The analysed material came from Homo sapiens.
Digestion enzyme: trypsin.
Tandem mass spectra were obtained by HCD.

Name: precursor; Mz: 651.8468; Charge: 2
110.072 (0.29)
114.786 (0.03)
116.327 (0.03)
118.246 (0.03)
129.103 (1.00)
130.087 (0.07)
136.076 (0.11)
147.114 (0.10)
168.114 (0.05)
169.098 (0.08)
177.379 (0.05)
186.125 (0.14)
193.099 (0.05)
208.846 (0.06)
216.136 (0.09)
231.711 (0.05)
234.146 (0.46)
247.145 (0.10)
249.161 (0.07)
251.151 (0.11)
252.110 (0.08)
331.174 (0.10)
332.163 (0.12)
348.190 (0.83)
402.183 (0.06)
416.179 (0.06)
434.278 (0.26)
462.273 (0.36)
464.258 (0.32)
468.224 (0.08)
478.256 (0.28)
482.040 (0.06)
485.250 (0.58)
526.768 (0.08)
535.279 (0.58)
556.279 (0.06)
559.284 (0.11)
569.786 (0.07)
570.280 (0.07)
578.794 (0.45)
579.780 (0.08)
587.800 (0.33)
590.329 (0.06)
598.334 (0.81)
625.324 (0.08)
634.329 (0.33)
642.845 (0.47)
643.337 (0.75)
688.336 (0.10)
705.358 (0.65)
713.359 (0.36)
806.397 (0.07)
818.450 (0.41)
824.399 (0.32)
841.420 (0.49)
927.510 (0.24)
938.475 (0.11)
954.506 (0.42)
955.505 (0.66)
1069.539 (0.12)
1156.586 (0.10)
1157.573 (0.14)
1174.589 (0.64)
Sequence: KGYIQDLHNSK
Match probability: 99%
Modifications: none
Bond coverage: 10 of 10
From protein: Chondroitin sulfate synthase 3 (CHSY3, Q70JA7)
Species: Homo sapiens
Fragment ions: 147.114 -> y1+, 234.146 -> y2+, 348.190 -> y3+, 485.250 -> y4+, 598.334 -> y5+, 713.359 -> y6+, 841.420 -> y7+, 954.506 -> y8+, 559.284 -> y9++, 1174.589 -> y10+, 587.800 -> y10++, 186.125 -> b2+, 462.273 -> b4+, 590.329 -> b5+, 705.358 -> b6+, 818.450 -> b7+, 955.505 -> b8+, 478.256 -> b8++, 1069.539 -> b9+, 535.279 -> b9++, 1156.586 -> b10+, 578.794 -> b10++, 129.103 -> y1-H2O+, 130.087 -> y1-NH3+, 216.136 -> y2-H2O+, 468.224 -> y4-NH3+, 824.399 -> y7-NH3+, 1157.573 -> y10-NH3+, 168.114 -> b2-H2O+, 169.098 -> b2-NH3+, 331.174 -> b3-H2O+, 332.163 -> b3-NH3+, 688.336 -> b6-NH3+, 938.475 -> b8-NH3+, 526.768 -> b9-NH3++, 569.786 -> b10-H2O++, 570.280 -> b10-NH3++, 434.278 -> a4+, 927.510 -> a8+, 642.845 -> precursor-H2O++, 643.337 -> precursor-NH3++, 251.151 -> int LH, 252.110 -> int HN, 110.072 -> immonium H, 136.076 -> immonium Y